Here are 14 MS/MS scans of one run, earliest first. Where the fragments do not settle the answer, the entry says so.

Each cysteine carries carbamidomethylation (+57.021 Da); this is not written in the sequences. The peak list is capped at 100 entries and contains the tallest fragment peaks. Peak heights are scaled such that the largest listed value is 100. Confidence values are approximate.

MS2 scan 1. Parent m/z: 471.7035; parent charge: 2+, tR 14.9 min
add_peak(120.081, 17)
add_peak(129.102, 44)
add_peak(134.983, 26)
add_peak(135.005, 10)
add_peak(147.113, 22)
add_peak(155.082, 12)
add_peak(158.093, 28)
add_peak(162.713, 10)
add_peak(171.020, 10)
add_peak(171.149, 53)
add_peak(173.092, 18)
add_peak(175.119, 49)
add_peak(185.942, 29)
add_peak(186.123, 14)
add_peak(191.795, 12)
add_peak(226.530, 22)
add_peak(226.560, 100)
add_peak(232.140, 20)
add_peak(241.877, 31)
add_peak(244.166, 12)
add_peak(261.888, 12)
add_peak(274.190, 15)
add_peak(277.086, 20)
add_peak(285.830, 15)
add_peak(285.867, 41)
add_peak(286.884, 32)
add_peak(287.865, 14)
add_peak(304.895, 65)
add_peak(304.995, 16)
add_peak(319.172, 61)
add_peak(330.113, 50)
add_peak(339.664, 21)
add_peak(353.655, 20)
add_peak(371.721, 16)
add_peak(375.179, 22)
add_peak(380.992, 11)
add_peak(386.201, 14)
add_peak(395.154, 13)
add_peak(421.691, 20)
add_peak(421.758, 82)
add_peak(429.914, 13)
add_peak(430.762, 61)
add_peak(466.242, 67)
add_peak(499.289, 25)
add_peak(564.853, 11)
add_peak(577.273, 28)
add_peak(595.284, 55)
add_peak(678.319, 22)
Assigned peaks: 175.119 y1 +R | 232.140 y2 +G | 319.172 y3 +S | 466.242 y4 +F | 595.284 y5 +E | 158.093 y1-NH3 | 577.273 y5-H2O | 678.319 y6-CH4SO | 330.113 b3-H2O | 173.092 a2 | 120.081 imm. F
Proposed sequence: EAM(+15.99)EFSGR
Match confidence: 99%
Lower-ranked matches: -
Modified residues: oxidation on M3
Formula: C38H59N11O15S
Calculated monoisotopic mass: 941.3913 Da
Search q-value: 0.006
Source protein: Succinyl-CoA:3-ketoacid-coenzyme A transferase (FOMPIDRAFT_158854, S8EPL1)

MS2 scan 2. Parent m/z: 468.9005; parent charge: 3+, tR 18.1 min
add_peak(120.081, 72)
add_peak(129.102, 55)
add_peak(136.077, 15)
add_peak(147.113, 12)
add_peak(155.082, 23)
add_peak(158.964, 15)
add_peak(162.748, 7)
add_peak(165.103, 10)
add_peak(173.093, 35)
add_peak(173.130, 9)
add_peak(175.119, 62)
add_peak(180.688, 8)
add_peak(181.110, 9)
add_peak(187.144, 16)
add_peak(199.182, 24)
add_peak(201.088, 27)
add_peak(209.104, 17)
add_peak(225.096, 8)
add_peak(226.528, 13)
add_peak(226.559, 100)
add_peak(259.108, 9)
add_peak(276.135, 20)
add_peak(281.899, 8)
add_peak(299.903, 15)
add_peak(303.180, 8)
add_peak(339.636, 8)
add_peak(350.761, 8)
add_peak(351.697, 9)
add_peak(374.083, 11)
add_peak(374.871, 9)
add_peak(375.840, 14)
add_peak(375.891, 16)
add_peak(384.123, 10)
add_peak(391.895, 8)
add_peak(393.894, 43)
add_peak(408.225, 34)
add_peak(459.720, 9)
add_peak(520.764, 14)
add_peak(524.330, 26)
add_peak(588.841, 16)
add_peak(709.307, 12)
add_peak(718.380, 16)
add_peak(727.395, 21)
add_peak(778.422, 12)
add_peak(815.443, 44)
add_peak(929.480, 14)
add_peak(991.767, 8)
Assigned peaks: 175.119 y1 +R | 718.380 y7 | 815.443 y8 +P | 408.225 y8^2 | 929.480 y9 +N | 201.088 b2 +AE | 520.764 y10-NH3^2 | 173.093 a2 | 120.081 imm. F
Proposed sequence: AEFQNPGGSVKDR
Match confidence: 90%
Lower-ranked matches: -
Modified residues: none
Formula: C59H93N19O21
Calculated monoisotopic mass: 1403.6793 Da
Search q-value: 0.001

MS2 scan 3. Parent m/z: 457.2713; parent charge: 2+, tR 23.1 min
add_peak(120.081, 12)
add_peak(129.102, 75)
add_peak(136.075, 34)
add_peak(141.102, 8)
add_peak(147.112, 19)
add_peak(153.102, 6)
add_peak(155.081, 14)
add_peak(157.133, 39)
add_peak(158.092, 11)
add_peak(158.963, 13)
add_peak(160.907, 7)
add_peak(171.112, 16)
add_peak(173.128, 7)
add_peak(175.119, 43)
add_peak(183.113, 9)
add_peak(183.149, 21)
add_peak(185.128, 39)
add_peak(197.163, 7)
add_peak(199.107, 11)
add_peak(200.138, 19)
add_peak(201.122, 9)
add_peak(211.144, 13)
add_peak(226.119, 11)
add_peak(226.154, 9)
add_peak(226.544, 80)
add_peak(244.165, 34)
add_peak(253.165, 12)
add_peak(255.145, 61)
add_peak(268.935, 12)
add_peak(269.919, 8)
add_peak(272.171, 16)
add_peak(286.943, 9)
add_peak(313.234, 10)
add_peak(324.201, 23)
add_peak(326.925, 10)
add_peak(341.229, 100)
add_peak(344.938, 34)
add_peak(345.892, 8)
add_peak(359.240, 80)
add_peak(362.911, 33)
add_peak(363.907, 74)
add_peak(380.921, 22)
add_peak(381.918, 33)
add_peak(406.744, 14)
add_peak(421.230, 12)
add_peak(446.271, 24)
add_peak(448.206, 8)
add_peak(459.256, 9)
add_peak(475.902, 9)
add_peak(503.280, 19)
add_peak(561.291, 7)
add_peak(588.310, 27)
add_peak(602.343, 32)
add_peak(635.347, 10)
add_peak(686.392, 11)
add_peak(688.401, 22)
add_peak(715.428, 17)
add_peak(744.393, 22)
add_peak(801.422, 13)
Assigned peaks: 147.112 y1 +K | 244.165 y2 +P | 503.280 y5 +SAT | 602.343 y6 +V | 715.428 y7 +L | 406.744 y8^2 +P | 199.107 b2 +TP | 129.102 y1-H2O | 226.154 y2-H2O | 171.112 a2
Proposed sequence: TPLVSATPK
Match confidence: 90%
Lower-ranked matches: -
Modified residues: none
Formula: C41H72N10O13
Calculated monoisotopic mass: 912.5280 Da
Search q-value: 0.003

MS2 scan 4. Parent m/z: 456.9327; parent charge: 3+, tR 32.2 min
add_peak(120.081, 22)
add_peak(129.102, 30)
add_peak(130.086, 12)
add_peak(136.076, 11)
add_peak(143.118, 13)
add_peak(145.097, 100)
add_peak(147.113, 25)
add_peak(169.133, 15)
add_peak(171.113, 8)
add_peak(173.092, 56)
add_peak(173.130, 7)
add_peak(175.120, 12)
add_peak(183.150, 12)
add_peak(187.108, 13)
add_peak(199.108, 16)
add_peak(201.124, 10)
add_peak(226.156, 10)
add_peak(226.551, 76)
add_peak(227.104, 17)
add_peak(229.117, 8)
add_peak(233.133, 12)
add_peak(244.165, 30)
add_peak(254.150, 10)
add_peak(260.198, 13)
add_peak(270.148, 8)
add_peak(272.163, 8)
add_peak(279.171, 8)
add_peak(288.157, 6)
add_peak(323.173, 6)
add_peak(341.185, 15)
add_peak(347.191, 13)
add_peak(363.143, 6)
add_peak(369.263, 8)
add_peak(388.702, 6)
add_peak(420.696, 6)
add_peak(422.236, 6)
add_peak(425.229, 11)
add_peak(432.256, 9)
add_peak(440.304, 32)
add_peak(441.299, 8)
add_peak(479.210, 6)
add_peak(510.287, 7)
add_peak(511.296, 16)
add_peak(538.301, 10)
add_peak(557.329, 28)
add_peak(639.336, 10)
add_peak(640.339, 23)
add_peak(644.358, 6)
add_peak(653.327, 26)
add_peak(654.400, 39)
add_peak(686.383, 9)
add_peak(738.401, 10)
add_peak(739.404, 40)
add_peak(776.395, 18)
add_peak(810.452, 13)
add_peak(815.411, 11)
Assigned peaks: 147.113 y1 +K | 347.191 y3 +AE | 557.329 y5 +PI | 279.171 y5^2 | 644.358 y6 +S | 369.263 b3 +RVI | 440.304 b4 +A | 654.400 b6 +VD | 129.102 y1-H2O | 130.086 y1-NH3
Proposed sequence: RVIAVDASPIAEK
Match confidence: 99%
Lower-ranked matches: -
Modified residues: none
Formula: C60H105N17O19
Calculated monoisotopic mass: 1367.7773 Da
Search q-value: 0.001

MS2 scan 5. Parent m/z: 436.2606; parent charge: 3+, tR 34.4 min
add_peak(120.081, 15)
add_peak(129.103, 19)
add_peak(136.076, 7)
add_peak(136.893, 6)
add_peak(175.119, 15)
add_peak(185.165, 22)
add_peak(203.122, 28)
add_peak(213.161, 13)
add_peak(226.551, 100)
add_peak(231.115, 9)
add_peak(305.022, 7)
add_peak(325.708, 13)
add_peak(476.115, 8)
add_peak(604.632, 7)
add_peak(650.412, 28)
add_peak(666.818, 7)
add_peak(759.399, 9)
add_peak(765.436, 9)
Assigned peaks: 175.119 y1 +R | 650.412 y5 | 325.708 y5^2 | 765.436 y6 +D | 231.115 b2 +MV | 203.122 a2
Proposed sequence: MVVIVDPHLKR
Match confidence: 90%
Lower-ranked matches: -
Modified residues: none
Formula: C59H103N17O14S
Calculated monoisotopic mass: 1305.7591 Da
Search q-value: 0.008
Source protein: Glucosidase II subunit alpha (FOMPIDRAFT_158335, S8ECS5)

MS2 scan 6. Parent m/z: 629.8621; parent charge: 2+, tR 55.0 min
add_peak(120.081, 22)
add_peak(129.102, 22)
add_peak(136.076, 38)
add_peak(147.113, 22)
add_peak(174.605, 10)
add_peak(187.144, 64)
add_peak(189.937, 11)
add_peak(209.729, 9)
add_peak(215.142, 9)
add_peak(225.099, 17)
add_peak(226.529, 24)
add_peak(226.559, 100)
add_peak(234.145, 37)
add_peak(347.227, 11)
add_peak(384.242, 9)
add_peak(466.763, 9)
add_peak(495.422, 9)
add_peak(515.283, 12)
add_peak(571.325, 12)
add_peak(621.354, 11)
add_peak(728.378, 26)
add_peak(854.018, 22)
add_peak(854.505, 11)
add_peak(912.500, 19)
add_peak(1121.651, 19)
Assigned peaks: 147.113 y1 +K | 234.145 y2 +S | 347.227 y3 +L | 1121.651 y10 | 225.099 b2 +HS | 728.378 b6 | 912.500 b8 +LA | 129.102 y1-H2O | 621.354 parent-NH3^2 | 136.076 imm. Y
Proposed sequence: HSNLYLLALSK
Match confidence: 99%
Lower-ranked matches: -
Modified residues: none
Formula: C58H95N15O16
Calculated monoisotopic mass: 1257.7081 Da
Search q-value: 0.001

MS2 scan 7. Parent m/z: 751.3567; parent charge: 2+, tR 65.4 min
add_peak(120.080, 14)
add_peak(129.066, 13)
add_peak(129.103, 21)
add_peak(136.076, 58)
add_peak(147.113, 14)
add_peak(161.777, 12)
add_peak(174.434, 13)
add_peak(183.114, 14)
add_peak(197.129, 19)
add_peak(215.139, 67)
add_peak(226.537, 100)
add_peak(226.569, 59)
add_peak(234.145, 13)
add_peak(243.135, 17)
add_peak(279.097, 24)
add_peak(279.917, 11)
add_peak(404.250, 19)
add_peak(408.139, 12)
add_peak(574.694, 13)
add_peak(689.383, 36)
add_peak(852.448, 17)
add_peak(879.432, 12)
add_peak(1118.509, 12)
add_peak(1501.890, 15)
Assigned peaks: 147.113 y1 +K | 234.145 y2 +S | 404.250 y4 +GL | 689.383 y7 +GID | 852.448 y8 +Y | 243.135 b2 +EI | 129.103 y1-H2O | 215.139 a2 | 408.139 internal-YDE | 136.076 imm. Y
Proposed sequence: EIYDEYGIDGLSK
Match confidence: 99%
Lower-ranked matches: -
Modified residues: none
Formula: C67H100N14O25
Calculated monoisotopic mass: 1500.6984 Da
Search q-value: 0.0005
Source protein: DnaJ-domain-containing protein (FOMPIDRAFT_1161263, S8EAV6)

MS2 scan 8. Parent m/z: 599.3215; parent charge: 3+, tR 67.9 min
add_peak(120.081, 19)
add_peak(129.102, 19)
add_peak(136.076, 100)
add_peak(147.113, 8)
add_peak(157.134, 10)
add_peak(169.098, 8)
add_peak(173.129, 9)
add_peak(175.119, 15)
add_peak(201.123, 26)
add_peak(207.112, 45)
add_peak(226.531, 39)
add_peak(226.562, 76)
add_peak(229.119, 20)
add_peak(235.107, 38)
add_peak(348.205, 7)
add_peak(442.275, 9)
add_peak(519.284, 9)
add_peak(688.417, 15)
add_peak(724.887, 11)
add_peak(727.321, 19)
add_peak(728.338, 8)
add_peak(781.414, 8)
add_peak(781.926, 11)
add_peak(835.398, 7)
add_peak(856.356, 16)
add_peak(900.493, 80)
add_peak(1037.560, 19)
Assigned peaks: 175.119 y1 +R | 442.275 y4 +PAV | 688.417 y6 +VF | 900.493 y8 +PD | 1037.560 y9 +H | 519.284 y9^2 | 724.887 y13^2 | 781.414 y14^2 +L | 235.107 b2 +YA | 207.112 a2 | 169.098 internal-PA | 173.129 internal-LS-CO | 201.123 internal-LS | 348.205 internal-PLH | 120.081 imm. F | 136.076 imm. Y
Proposed sequence: YALSNPLHPDVFPAVR
Match confidence: 90%
Lower-ranked matches: -
Modified residues: none
Formula: C84H126N22O22
Calculated monoisotopic mass: 1794.9417 Da
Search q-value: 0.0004

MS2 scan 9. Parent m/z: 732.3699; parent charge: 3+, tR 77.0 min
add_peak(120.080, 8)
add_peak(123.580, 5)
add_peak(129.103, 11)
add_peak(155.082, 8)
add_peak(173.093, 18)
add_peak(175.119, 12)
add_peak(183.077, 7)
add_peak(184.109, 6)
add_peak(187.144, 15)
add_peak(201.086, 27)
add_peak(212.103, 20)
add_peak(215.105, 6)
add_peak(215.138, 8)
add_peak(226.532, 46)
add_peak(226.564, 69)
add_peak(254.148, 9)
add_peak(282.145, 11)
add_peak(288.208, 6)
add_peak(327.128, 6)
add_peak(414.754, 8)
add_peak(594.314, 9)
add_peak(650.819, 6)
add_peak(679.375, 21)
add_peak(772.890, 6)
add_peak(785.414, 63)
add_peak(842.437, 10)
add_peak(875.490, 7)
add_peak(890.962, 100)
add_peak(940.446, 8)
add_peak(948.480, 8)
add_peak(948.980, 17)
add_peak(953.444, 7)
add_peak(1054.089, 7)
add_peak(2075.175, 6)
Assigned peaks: 175.119 y1 +R | 414.754 y7^2 | 679.375 y12^2 | 785.414 y14^2 +PD | 842.437 y15^2 +N | 890.962 y16^2 +P | 948.480 y17^2 +D | 201.086 b2 +EA | 183.077 b2-H2O | 282.145 b3-H2O | 173.093 a2 | 184.109 internal-PN-CO | 187.144 internal-IT-CO | 212.103 internal-PN | 215.138 internal-IT | 327.128 internal-DPN | 948.980 y17^2+i
Proposed sequence: EAVDPNPDAITEDAAREILR
Match confidence: 90%
Lower-ranked matches: -
Modified residues: none
Formula: C92H151N27O35
Calculated monoisotopic mass: 2194.0866 Da
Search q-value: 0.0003
Source protein: Proteasome subunit beta (FOMPIDRAFT_144359, S8FEL5)

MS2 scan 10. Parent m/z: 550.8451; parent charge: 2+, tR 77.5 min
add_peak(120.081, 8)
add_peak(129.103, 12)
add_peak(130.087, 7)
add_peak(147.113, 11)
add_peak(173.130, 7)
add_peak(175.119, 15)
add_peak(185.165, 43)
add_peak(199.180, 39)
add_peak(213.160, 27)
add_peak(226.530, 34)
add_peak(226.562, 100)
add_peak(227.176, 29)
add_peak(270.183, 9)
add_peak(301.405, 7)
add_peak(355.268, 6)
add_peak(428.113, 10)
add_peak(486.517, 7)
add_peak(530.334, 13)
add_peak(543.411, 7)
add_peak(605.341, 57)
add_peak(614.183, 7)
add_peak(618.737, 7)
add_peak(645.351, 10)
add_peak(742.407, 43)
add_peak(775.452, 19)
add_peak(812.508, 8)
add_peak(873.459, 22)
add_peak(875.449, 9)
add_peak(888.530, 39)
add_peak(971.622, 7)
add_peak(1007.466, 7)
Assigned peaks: 175.119 y1 +R | 605.341 y5 | 775.452 y7 +GI | 888.530 y8 +L | 213.160 b2 +IV | 185.165 a2 | 270.183 internal-VLG
Proposed sequence: IVLGIPLYGR
Match confidence: 90%
Lower-ranked matches: -
Modified residues: none
Formula: C53H89N13O12
Calculated monoisotopic mass: 1099.6754 Da
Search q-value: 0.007

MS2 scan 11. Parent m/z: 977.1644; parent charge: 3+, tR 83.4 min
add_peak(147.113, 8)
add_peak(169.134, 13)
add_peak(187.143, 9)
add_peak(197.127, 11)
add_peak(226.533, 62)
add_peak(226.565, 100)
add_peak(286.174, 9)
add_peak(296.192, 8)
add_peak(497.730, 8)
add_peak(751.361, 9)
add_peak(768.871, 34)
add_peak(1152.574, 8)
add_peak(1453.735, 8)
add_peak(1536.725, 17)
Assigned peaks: 147.113 y1 +K | 197.127 y3^2 +FV | 751.361 y7 | 1536.725 y15 | 768.871 y15^2 | 286.174 b3 +TIA | 187.143 a2
Proposed sequence: TIAIQCGVPVVPGTPGPVGSYQDGDAFVK
Match confidence: 60%
Lower-ranked matches: -

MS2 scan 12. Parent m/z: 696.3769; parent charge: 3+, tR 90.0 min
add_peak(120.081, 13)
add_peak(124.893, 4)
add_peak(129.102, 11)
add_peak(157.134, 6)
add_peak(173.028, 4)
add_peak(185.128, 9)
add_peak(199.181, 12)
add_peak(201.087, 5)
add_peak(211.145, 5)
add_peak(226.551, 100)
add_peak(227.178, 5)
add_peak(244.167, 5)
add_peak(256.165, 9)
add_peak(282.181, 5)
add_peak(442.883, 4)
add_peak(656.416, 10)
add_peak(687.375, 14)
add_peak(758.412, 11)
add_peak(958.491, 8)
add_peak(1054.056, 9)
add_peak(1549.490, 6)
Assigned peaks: 687.375 y7 | 758.412 y8 +A | 958.491 y10 +AE | 185.128 b2 +AL | 256.165 b3 +A | 157.134 a2 | 120.081 imm. F
Proposed sequence: ALAVAADATVFVAEAGGVEAVR
Match confidence: 60%
Lower-ranked matches: -

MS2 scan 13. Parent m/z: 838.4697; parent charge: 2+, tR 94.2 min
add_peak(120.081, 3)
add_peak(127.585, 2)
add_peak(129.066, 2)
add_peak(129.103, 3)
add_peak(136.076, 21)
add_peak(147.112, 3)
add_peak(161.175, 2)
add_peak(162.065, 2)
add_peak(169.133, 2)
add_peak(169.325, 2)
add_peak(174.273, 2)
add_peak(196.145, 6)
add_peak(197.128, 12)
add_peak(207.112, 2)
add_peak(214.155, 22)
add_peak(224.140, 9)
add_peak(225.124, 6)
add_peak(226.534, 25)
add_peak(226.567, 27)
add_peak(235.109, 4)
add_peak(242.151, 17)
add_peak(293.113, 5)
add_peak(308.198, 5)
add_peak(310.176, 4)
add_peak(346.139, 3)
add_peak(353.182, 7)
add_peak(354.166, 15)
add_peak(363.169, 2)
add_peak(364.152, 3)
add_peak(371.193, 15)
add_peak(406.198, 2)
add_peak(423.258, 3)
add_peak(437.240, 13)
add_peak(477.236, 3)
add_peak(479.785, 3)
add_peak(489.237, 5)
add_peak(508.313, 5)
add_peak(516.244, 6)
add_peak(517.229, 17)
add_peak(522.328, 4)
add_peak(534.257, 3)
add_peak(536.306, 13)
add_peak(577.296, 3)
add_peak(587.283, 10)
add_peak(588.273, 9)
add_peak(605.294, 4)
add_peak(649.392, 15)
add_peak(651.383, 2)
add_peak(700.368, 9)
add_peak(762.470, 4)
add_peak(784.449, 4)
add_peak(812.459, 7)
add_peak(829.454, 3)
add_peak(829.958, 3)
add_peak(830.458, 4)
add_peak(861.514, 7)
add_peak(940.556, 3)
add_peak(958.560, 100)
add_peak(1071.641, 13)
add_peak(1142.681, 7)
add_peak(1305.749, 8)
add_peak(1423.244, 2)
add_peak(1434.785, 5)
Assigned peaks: 147.112 y1 +K | 310.176 y2 +Y | 423.258 y3 +L | 522.328 y4 +V | 861.514 y7 +PLE | 958.560 y8 +P | 479.785 y8^2 | 1071.641 y9 +L | 1142.681 y10 +A | 1305.749 y11 +Y | 1434.785 y12 +E | 242.151 b2 +QL | 371.193 b3 +E | 534.257 b4 +Y | 605.294 b5 +A | 129.103 y1-H2O | 940.556 y8-H2O | 224.140 b2-H2O | 225.124 b2-NH3 | 353.182 b3-H2O | 354.166 b3-NH3 | 516.244 b4-H2O | 517.229 b4-NH3 | 587.283 b5-H2O | 588.273 b5-NH3 | 700.368 b6-H2O | 214.155 a2 | 577.296 a5 | 829.454 parent-H2O^2 | 829.958 parent-NH3^2 | 207.112 internal-YA-CO | 235.109 internal-YA | 293.113 internal-EY | 308.198 internal-LPP | 346.139 internal-EYA-H2O | 364.152 internal-EYA | 406.198 internal-LEY | 437.240 internal-PPLE | 477.236 internal-LEYA | 536.306 internal-PPLEV | 649.392 internal-PPLEVL | 136.076 imm. Y | 830.458 parent-NH3^2+i
Proposed sequence: QLEYALPPLEVLYK
Match confidence: 99%
Lower-ranked matches: -
Modified residues: none
Formula: C81H126N16O22
Calculated monoisotopic mass: 1674.9233 Da
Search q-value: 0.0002
Source protein: L-lactate dehydrogenase (cytochrome) (FOMPIDRAFT_70027, S8EGK0)

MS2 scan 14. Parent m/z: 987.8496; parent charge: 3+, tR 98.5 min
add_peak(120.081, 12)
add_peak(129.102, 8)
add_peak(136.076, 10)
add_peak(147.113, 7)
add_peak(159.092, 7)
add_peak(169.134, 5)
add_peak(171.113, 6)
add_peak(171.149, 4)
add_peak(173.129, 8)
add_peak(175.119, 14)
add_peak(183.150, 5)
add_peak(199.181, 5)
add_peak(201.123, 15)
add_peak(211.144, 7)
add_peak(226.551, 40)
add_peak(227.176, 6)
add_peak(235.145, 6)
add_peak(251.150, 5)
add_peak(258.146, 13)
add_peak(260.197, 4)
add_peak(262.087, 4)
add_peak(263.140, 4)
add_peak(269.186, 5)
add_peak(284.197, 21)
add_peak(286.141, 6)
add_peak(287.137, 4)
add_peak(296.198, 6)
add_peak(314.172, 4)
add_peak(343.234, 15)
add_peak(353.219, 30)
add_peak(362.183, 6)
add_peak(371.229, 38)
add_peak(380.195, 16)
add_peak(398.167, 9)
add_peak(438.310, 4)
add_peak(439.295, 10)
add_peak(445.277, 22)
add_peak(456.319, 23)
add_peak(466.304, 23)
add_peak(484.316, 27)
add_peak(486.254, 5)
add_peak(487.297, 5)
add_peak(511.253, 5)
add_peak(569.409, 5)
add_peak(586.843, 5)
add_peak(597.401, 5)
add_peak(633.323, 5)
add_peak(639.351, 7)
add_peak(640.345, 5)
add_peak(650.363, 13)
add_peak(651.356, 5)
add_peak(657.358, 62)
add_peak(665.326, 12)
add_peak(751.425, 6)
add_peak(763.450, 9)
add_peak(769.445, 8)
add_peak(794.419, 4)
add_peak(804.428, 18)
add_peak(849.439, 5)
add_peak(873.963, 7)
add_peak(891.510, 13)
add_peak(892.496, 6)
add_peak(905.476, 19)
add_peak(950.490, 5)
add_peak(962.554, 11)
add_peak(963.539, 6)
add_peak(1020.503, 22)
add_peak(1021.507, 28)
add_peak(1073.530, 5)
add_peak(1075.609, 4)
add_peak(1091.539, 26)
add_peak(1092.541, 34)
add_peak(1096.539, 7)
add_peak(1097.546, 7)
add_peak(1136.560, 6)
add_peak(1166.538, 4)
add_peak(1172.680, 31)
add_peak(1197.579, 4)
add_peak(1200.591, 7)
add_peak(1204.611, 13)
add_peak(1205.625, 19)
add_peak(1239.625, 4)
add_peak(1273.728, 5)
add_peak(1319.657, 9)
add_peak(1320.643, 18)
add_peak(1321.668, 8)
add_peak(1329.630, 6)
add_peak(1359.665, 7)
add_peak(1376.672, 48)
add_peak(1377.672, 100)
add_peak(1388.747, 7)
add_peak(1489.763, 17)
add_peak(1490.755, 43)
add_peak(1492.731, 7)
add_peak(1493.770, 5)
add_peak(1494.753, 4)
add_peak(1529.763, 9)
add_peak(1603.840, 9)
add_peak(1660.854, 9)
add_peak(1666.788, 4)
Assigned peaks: 175.119 y1 +R | 487.297 y4 +AQL | 650.363 y5 +Y | 763.450 y6 +I | 891.510 y7 +Q | 962.554 y8 +A | 1075.609 y9 +L | 1172.680 y10 +P | 586.843 y10^2 | 1273.728 y11 +T | 1388.747 y12 +D | 1603.840 y14 +SQ | 314.172 b3 +VVD | 486.254 b5 +TA | 633.323 y5-NH3 | 1073.530 y20-H2O^2 | 171.149 a2 | 120.081 imm. F | 136.076 imm. Y
Proposed sequence: VVDTAIQAFGAEGVSQDTPLAQIYAQLR
Match confidence: 90%
Lower-ranked matches: -
Modified residues: none
Formula: C131H209N35O43
Calculated monoisotopic mass: 2960.5244 Da
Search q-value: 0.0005
Source protein: Acyl-CoA dehydrogenase NM domain-like protein (FOMPIDRAFT_1022729, S8FX83)
Looks chimeric with: LSLGLIGDLADTFPDGQIK (2+), giving 147.113 y1 | 201.123 b2 | 260.197 y2 | 371.229 b4 | 445.277 y4 | 484.316 b5 | 597.401 b6 | 657.358 y6 | 769.445 b8 | 804.428 y7 | 905.476 y8 | 1020.503 y9 | 1091.539 y10 | 1319.657 y12 | 1376.672 y13 | 1489.763 y14

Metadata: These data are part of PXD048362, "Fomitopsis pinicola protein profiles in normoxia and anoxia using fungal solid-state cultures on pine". Sample origin: Fomitopsis pinicola. The digest was prepared with trypsin. Analysis was carried out on Orbitrap Exploris 480.